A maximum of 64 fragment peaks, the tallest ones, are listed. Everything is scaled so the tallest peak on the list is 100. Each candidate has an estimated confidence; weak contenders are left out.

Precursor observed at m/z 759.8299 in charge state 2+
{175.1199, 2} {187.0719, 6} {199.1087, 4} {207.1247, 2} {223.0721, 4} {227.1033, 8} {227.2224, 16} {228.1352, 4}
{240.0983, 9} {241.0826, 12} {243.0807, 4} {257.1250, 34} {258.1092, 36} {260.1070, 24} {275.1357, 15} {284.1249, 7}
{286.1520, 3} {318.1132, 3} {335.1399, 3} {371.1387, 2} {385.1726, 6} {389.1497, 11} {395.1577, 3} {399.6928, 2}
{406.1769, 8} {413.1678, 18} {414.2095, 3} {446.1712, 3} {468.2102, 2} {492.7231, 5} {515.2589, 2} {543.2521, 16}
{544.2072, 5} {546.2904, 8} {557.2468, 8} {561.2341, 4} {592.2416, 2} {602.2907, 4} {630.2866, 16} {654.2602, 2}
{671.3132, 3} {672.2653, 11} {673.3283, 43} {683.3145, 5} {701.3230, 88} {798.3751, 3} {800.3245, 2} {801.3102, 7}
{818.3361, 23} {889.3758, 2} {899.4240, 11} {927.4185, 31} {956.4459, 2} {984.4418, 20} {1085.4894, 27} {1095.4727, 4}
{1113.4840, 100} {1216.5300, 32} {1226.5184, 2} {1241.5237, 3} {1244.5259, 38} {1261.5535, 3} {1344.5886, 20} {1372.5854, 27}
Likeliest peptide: REGAESAPEGEMQQ
P(correct): 0.99
Modifications: none | Error: +2.4 ppm | Matched intensity: 90% | Cleavages seen: 11 of 13 | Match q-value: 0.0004 | Taxon: Danio rerio | Precursor neutral mass: 1517.645 Da | Order not shown by the fragments: R1-E2, G3-A4
Labelled peaks:
{175.1199, 2}[unknown] {187.0719, 6}[internal EG] {199.1087, 4}[internal PE-CO] {207.1247, 2}[unknown] {223.0721, 4}[unknown] {227.1033, 8}[internal PE] {227.2224, 16}[unknown] {228.1352, 4}[unknown]
{240.0983, 9}[unknown] {241.0826, 12}[unknown] {243.0807, 4}[unknown] {257.1250, 34}[y2-H2O] {258.1092, 36}[y2-NH3] {260.1070, 24}[internal MQ] {275.1357, 15}[y2] {284.1249, 7}[internal PEG]
{286.1520, 3}[b2] {318.1132, 3}[internal GEM] {335.1399, 3}[unknown] {371.1387, 2}[unknown] {385.1726, 6}[internal ESAP] {389.1497, 11}[y3-NH3] {395.1577, 3}[unknown] {399.6928, 2}[b8²⁺]
{406.1769, 8}[y3] {413.1678, 18}[internal PEGE] {414.2095, 3}[b4] {446.1712, 3}[internal GEMQ] {468.2102, 2}[unknown] {492.7231, 5}[b10²⁺] {515.2589, 2}[a5] {543.2521, 16}[b5]
{544.2072, 5}[internal PEGEM] {546.2904, 8}[unknown] {557.2468, 8}[b11²⁺] {561.2341, 4}[unknown] {592.2416, 2}[y5] {602.2907, 4}[a6] {630.2866, 16}[b6] {654.2602, 2}[unknown]
{671.3132, 3}[unknown] {672.2653, 11}[internal PEGEMQ] {673.3283, 43}[a7] {683.3145, 5}[b7-H2O] {701.3230, 88}[b7] {798.3751, 3}[b8] {800.3245, 2}[y7-H2O] {801.3102, 7}[y7-NH3]
{818.3361, 23}[y7] {889.3758, 2}[y8] {899.4240, 11}[a9] {927.4185, 31}[b9] {956.4459, 2}[a10] {984.4418, 20}[b10] {1085.4894, 27}[a11] {1095.4727, 4}[b11-H2O]
{1113.4840, 100}[b11] {1216.5300, 32}[a12] {1226.5184, 2}[b12-H2O] {1241.5237, 3}[unknown] {1244.5259, 38}[b12] {1261.5535, 3}[unknown] {1344.5886, 20}[a13] {1372.5854, 27}[b13]

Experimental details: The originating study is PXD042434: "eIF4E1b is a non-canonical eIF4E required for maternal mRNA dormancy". The sample analysed here came from Danio rerio. Proteins were proteolysed with trypsin. Precursor fragmentation: HCD.